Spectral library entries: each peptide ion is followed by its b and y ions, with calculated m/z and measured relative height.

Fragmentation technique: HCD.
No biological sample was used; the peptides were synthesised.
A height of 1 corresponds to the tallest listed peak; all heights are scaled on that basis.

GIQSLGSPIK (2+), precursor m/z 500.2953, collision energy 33
829.478;0.375 y(8)
701.419;0.972 y(7)
614.387;0.383 y(6)
501.303;1.000 y(5)
444.282;0.224 y(4)
415.243;0.052 y(8)++
386.203;0.101 b(4)
357.250;0.843 y(3)
351.213;0.018 y(7)++
307.697;0.052 y(6)++
299.171;0.225 b(3)
260.197;0.214 y(2)
171.113;0.430 b(2)
147.113;0.431 y(1)

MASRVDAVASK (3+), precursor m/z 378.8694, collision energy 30
901.456;0.009 b(9)
731.350;0.079 b(7)
689.383;0.027 y(7)
660.313;0.070 b(6)
590.314;0.027 y(6)
502.280;1.000 y(10)++
475.287;0.084 y(5)
466.762;0.359 y(9)++
423.246;0.009 y(8)++
404.250;0.062 y(4)
305.182;0.285 y(3)
234.145;0.556 y(2)
203.085;0.055 b(2)
147.113;0.411 y(1)

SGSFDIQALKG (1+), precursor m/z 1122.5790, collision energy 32
806.368;0.296 b(8)
735.331;0.188 b(7)
629.398;0.162 y(6)
607.272;0.373 b(6)
516.314;0.294 y(5)
494.188;1.000 b(5)
232.093;0.203 b(3)
204.134;0.379 y(2)

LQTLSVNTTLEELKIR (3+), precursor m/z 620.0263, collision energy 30
1216.690;0.241 y(10)
1102.647;0.163 y(9)
1001.599;0.298 y(8)
900.551;0.208 y(7)
808.965;1.000 y(14)++
787.467;0.315 y(6)
758.441;0.375 y(13)++
701.899;0.986 y(12)++
658.383;0.316 y(11)++
608.848;0.424 y(10)++
343.198;0.200 b(3)
242.150;0.707 b(2)
175.119;0.437 y(1)

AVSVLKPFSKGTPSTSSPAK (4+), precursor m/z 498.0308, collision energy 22
932.468;0.003 y(10)
816.951;0.005 y(16)++
774.399;0.013 y(8)
760.409;0.006 y(15)++
700.401;0.007 b(14)++
696.362;0.042 y(14)++
677.346;0.006 y(7)
647.836;0.005 y(13)++
640.026;0.034 y(19)+++
607.004;1.000 y(18)+++
591.324;0.006 b(18)+++
590.314;0.015 y(6)
577.993;0.041 y(17)+++
544.970;0.020 y(16)+++
507.275;0.006 y(15)+++
489.267;0.089 y(5)
464.577;0.008 y(14)+++
402.235;0.010 y(4)
387.703;0.014 y(8)++
357.213;0.003 b(4)
315.203;0.011 y(3)
299.700;0.002 b(6)++
295.661;0.004 y(6)++
258.145;0.011 b(3)
245.137;0.004 y(5)++
171.113;0.128 b(2)
147.113;0.006 y(1)

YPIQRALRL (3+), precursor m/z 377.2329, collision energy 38
756.484;0.024 y(6)
483.814;0.319 y(8)++
472.324;0.144 y(4)
435.288;0.518 y(7)++
401.287;0.050 y(3)
378.746;1.000 y(6)++
314.716;0.019 y(5)++
288.203;0.079 y(2)
261.123;0.008 b(2)
132.102;0.041 y(1)

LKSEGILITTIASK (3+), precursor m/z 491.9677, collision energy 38
846.529;0.053 y(8)
741.451;0.328 b(7)
733.445;0.272 y(7)
628.366;0.546 b(6)
620.361;1.000 y(6)
519.314;0.384 y(5)
515.282;0.302 b(5)
458.261;0.029 b(4)
418.266;0.327 y(4)
329.218;0.024 b(3)
305.182;0.646 y(3)
258.145;0.017 b(5)++
242.186;0.167 b(2)
234.145;0.543 y(2)
147.113;0.250 y(1)

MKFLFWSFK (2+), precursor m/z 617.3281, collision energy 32
1102.608;0.108 y(8)
974.513;1.000 y(7)
827.445;0.334 y(6)
714.361;0.265 y(5)
567.293;0.268 y(4)
551.808;0.169 y(8)++
520.295;0.053 b(4)
407.211;0.189 b(3)
381.213;0.201 y(3)
294.181;0.124 y(2)
260.143;0.257 b(2)
147.113;0.258 y(1)

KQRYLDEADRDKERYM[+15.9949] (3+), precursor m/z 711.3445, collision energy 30
1119.543;0.158 b(9)
983.990;0.042 b(15)++
933.479;0.157 b(7)
860.386;0.109 y(13)++
857.382;0.070 y(6)
824.408;0.078 b(13)++
804.436;0.705 b(6)
759.887;0.063 b(12)++
742.355;0.145 y(5)
695.839;0.344 b(11)++
664.799;1.000 y(10)++
638.326;0.105 b(10)++
600.277;0.296 y(9)++
560.275;0.034 b(9)++
507.245;0.328 y(7)++
485.218;0.074 y(3)
467.243;0.044 b(7)++
413.262;0.088 b(3)
329.117;0.034 y(2)
166.053;0.406 y(1)

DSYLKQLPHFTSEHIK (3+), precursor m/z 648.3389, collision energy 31
1095.558;0.706 y(9)
1082.563;0.059 b(9)
998.505;0.251 y(8)
945.504;0.183 b(8)
898.952;0.127 b(15)++
870.975;0.178 y(14)++
861.446;1.000 y(7)
848.451;0.505 b(7)
842.410;0.569 b(14)++
789.444;0.557 y(13)++
773.880;0.584 b(13)++
735.367;0.346 b(6)
732.902;0.854 y(12)++
714.378;0.609 y(6)
668.854;0.220 y(11)++
665.843;0.121 b(11)++
615.319;0.139 b(10)++
613.330;0.226 y(5)
607.309;0.055 b(5)
604.825;0.128 y(10)++
548.283;0.562 y(9)++
541.785;0.431 b(9)++
499.756;0.208 y(8)++
479.214;0.216 b(4)
397.256;0.244 y(3)
366.130;0.557 b(3)
260.197;0.477 y(2)
203.066;0.229 b(2)
147.113;0.749 y(1)

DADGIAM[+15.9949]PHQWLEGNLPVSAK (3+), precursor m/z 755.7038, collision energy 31
1213.658;0.265 y(11)
1040.020;0.219 y(19)++
1027.578;0.379 y(10)
982.507;0.552 y(18)++
914.494;0.347 y(9)
897.454;0.923 y(16)++
788.418;0.952 y(14)++
785.452;0.342 y(8)
501.303;0.914 y(5)
359.120;0.677 b(4)
305.182;0.357 y(3)
302.098;0.336 b(3)
218.150;0.148 y(2)
187.071;1.000 b(2)
147.113;0.395 y(1)

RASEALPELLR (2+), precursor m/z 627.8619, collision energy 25
1098.615;0.026 y(10)
1080.605;0.051 b(10)
967.521;0.022 b(9)
854.437;0.071 b(8)
811.504;0.037 y(7)
627.382;1.000 y(5)
444.220;0.024 b(4)
401.287;0.061 y(3)
175.119;0.063 y(1)